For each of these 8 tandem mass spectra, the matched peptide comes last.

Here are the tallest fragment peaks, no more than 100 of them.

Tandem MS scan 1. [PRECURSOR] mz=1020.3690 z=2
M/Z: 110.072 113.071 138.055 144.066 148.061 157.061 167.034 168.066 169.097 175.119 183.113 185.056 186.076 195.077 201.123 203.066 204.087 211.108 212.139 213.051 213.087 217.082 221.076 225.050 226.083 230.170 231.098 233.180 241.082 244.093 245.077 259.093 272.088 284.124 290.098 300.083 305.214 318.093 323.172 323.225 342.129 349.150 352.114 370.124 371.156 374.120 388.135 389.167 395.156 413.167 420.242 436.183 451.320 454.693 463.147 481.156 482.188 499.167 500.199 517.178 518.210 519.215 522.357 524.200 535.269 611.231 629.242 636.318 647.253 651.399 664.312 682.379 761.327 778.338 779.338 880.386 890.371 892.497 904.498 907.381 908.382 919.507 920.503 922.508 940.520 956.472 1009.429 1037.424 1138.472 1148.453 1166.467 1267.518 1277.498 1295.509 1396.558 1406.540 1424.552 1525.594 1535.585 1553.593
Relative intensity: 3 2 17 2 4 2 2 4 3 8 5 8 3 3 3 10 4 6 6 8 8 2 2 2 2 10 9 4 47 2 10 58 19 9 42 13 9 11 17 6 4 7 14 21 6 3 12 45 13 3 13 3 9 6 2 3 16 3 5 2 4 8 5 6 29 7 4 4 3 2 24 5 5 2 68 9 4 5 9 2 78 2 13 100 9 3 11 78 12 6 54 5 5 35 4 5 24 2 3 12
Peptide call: [+304.2071]-DDEDEEEEEEVS[+79.9663]DS (0.99)
Modifications: a TMTpro tag on the N-terminus and phosphorylation on S12
Order not fixed by the main ion series: V11-S12, D13-S14
Peak assignments:
  221.076 y2+
  420.242 b1+
  535.269 b2+
  664.312 b3+
  779.338 b4+
  908.382 b5+
  1037.424 b6+
  1166.467 b7+
  1295.509 b8+
  1424.552 b9+
  1553.593 b10+
  203.066 y2-H2O+
  290.098 y3-H3PO4+
  389.167 y4-H3PO4+
  518.210 y5-H3PO4+
  647.253 y6-H3PO4+
  761.327 b4-H2O+
  890.371 b5-H2O+
  1148.453 b7-H2O+
  1277.498 b8-H2O+
  1406.540 b9-H2O+
  1535.585 b10-H2O+
  636.318 a3+
  880.386 a5+
  1009.429 a6+
  1138.472 a7+
  1267.518 a8+
  1396.558 a9+
  1525.594 a10+
  217.082 internal DE-CO
  231.098 internal EE-CO
  241.082 internal EE-H2O
  245.077 internal DE
  259.093 internal EE
  370.124 internal EEE-H2O
  374.120 internal EDE
  388.135 internal EEE
  517.178 internal EEEE
  305.214 intact tag

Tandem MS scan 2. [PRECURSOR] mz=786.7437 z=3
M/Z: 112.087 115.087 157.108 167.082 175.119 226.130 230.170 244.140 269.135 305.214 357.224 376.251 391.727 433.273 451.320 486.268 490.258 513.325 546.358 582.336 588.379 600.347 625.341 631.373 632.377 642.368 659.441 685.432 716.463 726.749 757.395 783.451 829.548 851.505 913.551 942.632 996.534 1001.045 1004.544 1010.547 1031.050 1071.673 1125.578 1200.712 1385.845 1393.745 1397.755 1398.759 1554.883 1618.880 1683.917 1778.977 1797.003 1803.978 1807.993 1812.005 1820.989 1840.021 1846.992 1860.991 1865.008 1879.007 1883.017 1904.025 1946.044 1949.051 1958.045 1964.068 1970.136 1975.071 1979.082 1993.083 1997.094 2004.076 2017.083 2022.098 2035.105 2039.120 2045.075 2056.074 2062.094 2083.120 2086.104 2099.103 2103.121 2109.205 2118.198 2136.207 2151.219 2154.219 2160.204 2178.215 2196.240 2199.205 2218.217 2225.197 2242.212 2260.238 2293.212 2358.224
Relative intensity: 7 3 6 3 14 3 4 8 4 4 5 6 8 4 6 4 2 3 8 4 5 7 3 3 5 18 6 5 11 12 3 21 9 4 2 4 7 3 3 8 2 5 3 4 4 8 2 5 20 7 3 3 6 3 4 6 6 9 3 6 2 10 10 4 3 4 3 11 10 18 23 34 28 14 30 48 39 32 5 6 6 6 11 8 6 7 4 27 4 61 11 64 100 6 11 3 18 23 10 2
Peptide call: [+304.2071]-AGLLGLLEEM[+15.9949]RDERLS[+79.9663]R (0.90)
Modifications: a TMTpro tag on the N-terminus, oxidation on M10 and phosphorylation on S16
Order not fixed by the main ion series: M10-D12, E13-R14, L15-S16
Peak assignments:
  175.119 y1+
  376.251 b1+
  433.273 b2+
  546.358 b3+
  659.441 b4+
  716.463 b5+
  829.548 b6+
  942.632 b7+
  1071.673 b8+
  1200.712 b9+
  1618.880 b12+
  1904.025 b14+
  157.108 y1-H2O+
  244.140 y2-H3PO4+
  357.224 y3-H3PO4+
  513.325 y4-H3PO4+
  642.368 y5-H3PO4+
  757.395 y6-H3PO4+
  1554.883 b12-CH4SO+
  1683.917 b13-CH4SO+
  1840.021 b14-CH4SO+
  2358.224 precursor+
  112.087 immonium R-NH3
  305.214 intact tag

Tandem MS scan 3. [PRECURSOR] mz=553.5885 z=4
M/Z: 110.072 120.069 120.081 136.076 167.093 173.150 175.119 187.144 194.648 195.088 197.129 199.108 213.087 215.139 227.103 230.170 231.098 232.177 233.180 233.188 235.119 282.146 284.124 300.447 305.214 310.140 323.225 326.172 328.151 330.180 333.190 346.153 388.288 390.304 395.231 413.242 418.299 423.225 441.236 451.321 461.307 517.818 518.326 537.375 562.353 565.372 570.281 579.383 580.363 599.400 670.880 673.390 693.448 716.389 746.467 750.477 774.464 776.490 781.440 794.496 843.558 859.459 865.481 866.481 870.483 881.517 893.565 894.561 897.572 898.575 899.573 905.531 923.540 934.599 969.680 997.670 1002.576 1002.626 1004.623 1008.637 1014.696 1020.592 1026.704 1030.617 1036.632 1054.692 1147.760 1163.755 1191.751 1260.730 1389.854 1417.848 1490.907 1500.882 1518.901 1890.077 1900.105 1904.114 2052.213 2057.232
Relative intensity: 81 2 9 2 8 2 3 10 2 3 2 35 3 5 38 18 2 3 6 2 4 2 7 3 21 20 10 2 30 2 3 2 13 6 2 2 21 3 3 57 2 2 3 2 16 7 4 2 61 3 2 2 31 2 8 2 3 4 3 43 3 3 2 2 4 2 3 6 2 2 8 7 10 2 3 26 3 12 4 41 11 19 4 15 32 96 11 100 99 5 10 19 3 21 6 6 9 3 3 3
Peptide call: [+304.2071]-LFK[+304.2071]GHPETLEK[+304.2071] (0.99)
Modifications: a TMTpro tag on the N-terminus, a TMTpro tag on K3 and a TMTpro tag on K11
Order not fixed by the main ion series: none
Peak assignments:
  451.321 y1+
  580.363 y2+
  693.448 y3+
  794.496 y4+
  923.540 y5+
  1020.592 y6+
  418.299 b1+
  565.372 b2+
  997.670 b3+
  1054.692 b4+
  1191.751 b5+
  1417.848 b7+
  1518.901 b8+
  562.353 y2-H2O+
  776.490 y4-H2O+
  905.531 y5-H2O+
  1002.576 y6-H2O+
  1500.882 b8-H2O+
  390.304 a1+
  537.375 a2+
  969.680 a3+
  1026.704 a4+
  1163.755 a5+
  1389.854 a7+
  1490.907 a8+
  167.093 internal GH-CO
  187.144 internal TL-CO
  195.088 internal GH
  197.129 internal TL-H2O
  199.108 internal PE-CO
  213.087 internal ET-H2O
  215.139 internal TL
  227.103 internal PE
  231.098 internal ET
  235.119 internal HP
  310.140 internal PET-H2O
  328.151 internal PET
  441.236 internal PETL
  570.281 internal PETLE
  774.464 internal FK[+304.2071]GH
  110.072 immonium H
  120.081 immonium F
  305.214 intact tag

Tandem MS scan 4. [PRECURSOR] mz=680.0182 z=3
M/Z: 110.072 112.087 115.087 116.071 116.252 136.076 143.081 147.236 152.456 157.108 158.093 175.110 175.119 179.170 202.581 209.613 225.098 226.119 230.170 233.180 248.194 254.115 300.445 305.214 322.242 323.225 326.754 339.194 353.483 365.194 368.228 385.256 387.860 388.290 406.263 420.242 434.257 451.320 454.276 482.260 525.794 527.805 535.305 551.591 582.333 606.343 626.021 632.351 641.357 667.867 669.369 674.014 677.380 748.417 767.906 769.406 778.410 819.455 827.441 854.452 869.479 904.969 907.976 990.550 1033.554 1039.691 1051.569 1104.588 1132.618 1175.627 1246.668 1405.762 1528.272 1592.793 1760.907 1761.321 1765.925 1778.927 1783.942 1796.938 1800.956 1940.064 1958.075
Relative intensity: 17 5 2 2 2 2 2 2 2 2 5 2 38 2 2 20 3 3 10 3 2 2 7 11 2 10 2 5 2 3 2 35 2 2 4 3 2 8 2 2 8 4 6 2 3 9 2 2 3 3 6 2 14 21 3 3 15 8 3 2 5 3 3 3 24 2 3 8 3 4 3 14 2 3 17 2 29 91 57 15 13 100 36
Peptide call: [+304.2071]-TEAAAAAPQRSQS[+79.9663]PLR (0.98)
Modifications: a TMTpro tag on the N-terminus and phosphorylation on S13
Order not fixed by the main ion series: A7-S13, P14-L15
Peak assignments:
  175.119 y1+
  385.256 y3+
  406.263 b1+
  535.305 b2+
  606.343 b3+
  677.380 b4+
  748.417 b5+
  819.455 b6+
  157.108 y1-H2O+
  158.093 y1-NH3+
  368.228 y3-NH3+
  454.276 y4-H3PO4+
  582.333 y5-H3PO4+
  669.369 y6-H3PO4+
  525.794 y9-H3PO4++
  632.351 y12-H3PO4++
  667.867 y13-H3PO4++
  1405.762 y14-H3PO4+
  767.906 y15-H3PO4++
  778.410 b13-H3PO4++
  674.014 precursor-H2O+++
  112.087 immonium R-NH3
  305.214 intact tag

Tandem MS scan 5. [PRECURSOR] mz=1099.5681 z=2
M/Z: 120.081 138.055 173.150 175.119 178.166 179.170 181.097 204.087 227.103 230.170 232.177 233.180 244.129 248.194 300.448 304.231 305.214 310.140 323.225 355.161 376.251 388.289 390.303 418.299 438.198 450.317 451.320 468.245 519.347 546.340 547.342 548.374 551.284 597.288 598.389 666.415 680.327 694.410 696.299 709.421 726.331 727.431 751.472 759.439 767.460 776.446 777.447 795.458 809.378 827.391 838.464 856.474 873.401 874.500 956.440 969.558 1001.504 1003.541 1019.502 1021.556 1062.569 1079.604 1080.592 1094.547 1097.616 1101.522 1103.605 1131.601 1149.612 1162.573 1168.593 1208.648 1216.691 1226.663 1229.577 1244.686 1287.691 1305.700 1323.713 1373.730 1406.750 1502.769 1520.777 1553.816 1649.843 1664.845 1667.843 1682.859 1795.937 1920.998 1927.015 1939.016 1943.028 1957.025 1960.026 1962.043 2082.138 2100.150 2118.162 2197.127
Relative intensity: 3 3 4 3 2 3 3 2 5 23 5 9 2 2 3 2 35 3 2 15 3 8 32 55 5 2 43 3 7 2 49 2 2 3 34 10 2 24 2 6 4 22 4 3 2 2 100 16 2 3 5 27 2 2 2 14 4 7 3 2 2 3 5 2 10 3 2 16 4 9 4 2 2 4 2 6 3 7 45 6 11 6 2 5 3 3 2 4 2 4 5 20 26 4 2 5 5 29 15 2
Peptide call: [+304.2071]-IEFT[+79.9663]PEQIEEFK[+304.2071] (0.99)
Modifications: a TMTpro tag on the N-terminus, phosphorylation on T4 and a TMTpro tag on K12
Order not fixed by the main ion series: none
Peak assignments:
  451.320 y1+
  598.389 y2+
  727.431 y3+
  856.474 y4+
  969.558 y5+
  1097.616 y6+
  1226.663 y7+
  1323.713 y8+
  418.299 b1+
  547.342 b2+
  694.410 b3+
  1101.522 b6+
  1229.577 b7+
  709.421 y3-H2O+
  838.464 y4-H2O+
  1079.604 y6-H2O+
  1080.592 y6-NH3+
  1208.648 y7-H2O+
  1305.700 y8-H2O+
  1406.750 y9-H3PO4+
  1553.816 y10-H3PO4+
  1682.859 y11-H3PO4+
  777.447 b4-H3PO4+
  874.500 b5-H3PO4+
  1003.541 b6-H3PO4+
  1131.601 b7-H3PO4+
  1244.686 b8-H3PO4+
  1373.730 b9-H3PO4+
  1502.769 b10-H3PO4+
  1649.843 b11-H3PO4+
  390.303 a1+
  519.347 a2+
  666.415 a3+
  227.103 internal PE
  355.161 internal PEQ
  468.245 internal PEQI
  597.288 internal PEQIE
  726.331 internal PEQIEE
  120.081 immonium F
  305.214 intact tag

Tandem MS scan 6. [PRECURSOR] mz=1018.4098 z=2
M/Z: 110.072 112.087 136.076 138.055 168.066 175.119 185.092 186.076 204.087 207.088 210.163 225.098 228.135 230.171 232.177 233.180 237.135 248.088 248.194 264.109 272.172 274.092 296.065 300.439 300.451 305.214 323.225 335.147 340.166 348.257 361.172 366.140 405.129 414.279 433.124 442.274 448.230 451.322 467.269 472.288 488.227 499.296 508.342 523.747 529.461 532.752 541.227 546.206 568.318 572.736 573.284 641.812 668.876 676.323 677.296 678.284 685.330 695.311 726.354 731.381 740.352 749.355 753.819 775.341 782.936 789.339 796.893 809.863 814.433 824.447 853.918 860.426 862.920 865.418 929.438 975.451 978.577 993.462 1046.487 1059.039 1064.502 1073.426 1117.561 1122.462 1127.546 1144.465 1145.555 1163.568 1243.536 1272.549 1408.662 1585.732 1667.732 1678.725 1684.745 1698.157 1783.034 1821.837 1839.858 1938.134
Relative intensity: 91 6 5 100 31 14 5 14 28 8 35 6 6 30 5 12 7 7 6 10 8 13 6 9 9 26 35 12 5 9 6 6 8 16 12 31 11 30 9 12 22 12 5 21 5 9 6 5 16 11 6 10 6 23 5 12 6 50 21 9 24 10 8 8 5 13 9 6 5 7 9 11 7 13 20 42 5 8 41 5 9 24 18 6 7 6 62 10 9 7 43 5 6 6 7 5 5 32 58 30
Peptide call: [+304.2071]-HGS[+79.9663]YEDAVHS[+79.9663]GALND (0.99)
Modifications: a TMTpro tag on the N-terminus, phosphorylation on S3 and phosphorylation on S10
Order not fixed by the main ion series: S3-D6, H9-A12, N14-D15
Peak assignments:
  248.088 y2+
  361.172 y3+
  442.274 b1+
  499.296 b2+
  1073.426 b6+
  1144.465 b7+
  572.736 b7++
  1243.536 b8+
  695.311 y7-H3PO4+
  865.418 y9-H3PO4+
  1272.549 y12-H3PO4+
  568.318 b3-H3PO4+
  731.381 b4-H3PO4+
  860.426 b5-H3PO4+
  975.451 b6-H3PO4+
  1046.487 b7-H3PO4+
  523.747 b7-H3PO4++
  1145.555 b8-H3PO4+
  573.284 b8-H3PO4++
  641.812 b9-H3PO4++
  753.819 b11-H3PO4++
  789.339 b12-H3PO4++
  414.279 a1+
  296.065 internal S[+79.9663]GA
  433.124 internal HS[+79.9663]GA
  110.072 immonium H
  136.076 immonium Y
  305.214 intact tag

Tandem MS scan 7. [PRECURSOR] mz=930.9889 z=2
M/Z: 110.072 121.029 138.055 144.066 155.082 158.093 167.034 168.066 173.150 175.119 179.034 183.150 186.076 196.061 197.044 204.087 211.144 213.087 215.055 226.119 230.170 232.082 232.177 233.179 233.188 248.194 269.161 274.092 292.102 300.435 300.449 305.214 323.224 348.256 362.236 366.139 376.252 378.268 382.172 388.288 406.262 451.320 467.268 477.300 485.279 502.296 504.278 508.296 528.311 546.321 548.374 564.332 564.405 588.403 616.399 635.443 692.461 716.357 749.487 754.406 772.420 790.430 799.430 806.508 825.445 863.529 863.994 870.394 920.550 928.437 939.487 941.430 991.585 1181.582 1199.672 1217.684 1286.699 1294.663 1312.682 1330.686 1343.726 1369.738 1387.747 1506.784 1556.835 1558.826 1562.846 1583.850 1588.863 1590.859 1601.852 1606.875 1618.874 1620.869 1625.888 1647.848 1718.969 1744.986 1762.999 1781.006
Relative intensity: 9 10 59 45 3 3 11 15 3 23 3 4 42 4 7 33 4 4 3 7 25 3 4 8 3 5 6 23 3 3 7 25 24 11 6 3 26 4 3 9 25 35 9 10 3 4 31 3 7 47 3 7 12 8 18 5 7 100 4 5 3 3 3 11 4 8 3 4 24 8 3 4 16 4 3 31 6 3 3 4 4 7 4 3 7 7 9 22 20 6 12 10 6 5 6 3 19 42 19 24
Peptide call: [+304.2071]-ATS[+79.9663]PEAGGGGGALK[+304.2071] (0.99)
Modifications: a TMTpro tag on the N-terminus, phosphorylation on S3 and a TMTpro tag on K14
Order not fixed by the main ion series: P4-E5
Peak assignments:
  451.320 y1+
  564.405 y2+
  635.443 y3+
  692.461 y4+
  749.487 y5+
  806.508 y6+
  863.529 y7+
  920.550 y8+
  991.585 y9+
  1217.684 y11+
  376.252 b1+
  477.300 b2+
  870.394 b5+
  941.430 b6+
  1199.672 y11-H2O+
  1286.699 y12-H3PO4+
  1387.747 y13-H3PO4+
  546.321 b3-H3PO4+
  772.420 b5-H3PO4+
  1312.682 b13-H3PO4+
  348.256 a1+
  305.214 intact tag

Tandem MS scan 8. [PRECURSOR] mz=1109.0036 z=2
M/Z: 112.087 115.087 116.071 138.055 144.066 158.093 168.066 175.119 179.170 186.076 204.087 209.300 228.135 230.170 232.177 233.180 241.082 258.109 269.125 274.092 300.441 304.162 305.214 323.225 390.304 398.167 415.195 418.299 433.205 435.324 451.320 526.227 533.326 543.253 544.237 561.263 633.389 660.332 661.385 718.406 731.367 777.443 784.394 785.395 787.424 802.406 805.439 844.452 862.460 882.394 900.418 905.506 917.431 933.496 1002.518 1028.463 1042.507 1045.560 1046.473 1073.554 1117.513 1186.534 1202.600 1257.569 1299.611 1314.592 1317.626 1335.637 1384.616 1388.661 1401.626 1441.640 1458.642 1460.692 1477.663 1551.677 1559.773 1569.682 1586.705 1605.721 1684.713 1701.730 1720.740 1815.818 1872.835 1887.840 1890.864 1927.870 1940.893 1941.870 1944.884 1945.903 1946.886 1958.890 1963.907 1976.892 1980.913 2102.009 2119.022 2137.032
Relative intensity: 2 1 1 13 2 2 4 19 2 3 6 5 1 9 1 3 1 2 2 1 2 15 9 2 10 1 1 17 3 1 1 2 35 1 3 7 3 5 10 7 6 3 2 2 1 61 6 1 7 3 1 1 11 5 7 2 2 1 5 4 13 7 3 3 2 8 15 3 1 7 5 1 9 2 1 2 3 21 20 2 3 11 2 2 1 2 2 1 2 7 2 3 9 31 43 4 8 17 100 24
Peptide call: [+304.2071]-LDQGSGAS[+79.9663]AEDAAVQEER (0.99)
Modifications: a TMTpro tag on the N-terminus and phosphorylation on S8
Order not fixed by the main ion series: none
Peak assignments:
  175.119 y1+
  304.162 y2+
  433.205 y3+
  561.263 y4+
  660.332 y5+
  731.367 y6+
  802.406 y7+
  917.431 y8+
  1046.473 y9+
  1117.513 y10+
  418.299 b1+
  533.326 b2+
  661.385 b3+
  718.406 b4+
  805.439 b5+
  862.460 b6+
  933.496 b7+
  158.093 y1-NH3+
  415.195 y3-H2O+
  543.253 y4-H2O+
  544.237 y4-NH3+
  784.394 y7-H2O+
  1028.463 y9-H2O+
  1186.534 y11-H3PO4+
  1257.569 y12-H3PO4+
  1314.592 y13-H3PO4+
  1401.626 y14-H3PO4+
  1458.642 y15-H3PO4+
  1586.705 y16-H3PO4+
  1701.730 y17-H3PO4+
  787.424 b5-H2O+
  844.452 b6-H2O+
  1002.518 b8-H3PO4+
  1073.554 b9-H3PO4+
  1202.600 b10-H3PO4+
  1317.626 b11-H3PO4+
  1388.661 b12-H3PO4+
  390.304 a1+
  633.389 a3+
  777.443 a5+
  905.506 a7+
  228.135 internal VQ
  258.109 internal QE
  112.087 immonium R-NH3
  305.214 intact tag

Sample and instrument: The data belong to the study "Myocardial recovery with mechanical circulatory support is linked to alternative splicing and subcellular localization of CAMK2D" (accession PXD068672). The biological source of the sample is Homo sapiens. SP3 digestion with Lys-C/trypsin, serial TiO2 then Fe-NTA phosphopeptide enrichment, TMTpro labelling, high-pH reversed-phase fractionation into 12 fractions, nanoLC C18 on Q Exactive HF-X, MS2 by HCD. The protein sample was treated with trypsin for digestion. What were the spectra measured on? Q Exactive HF-X. Multiply charged fragments may be listed at their singly charged m/z, since the data were charge-deconvoluted.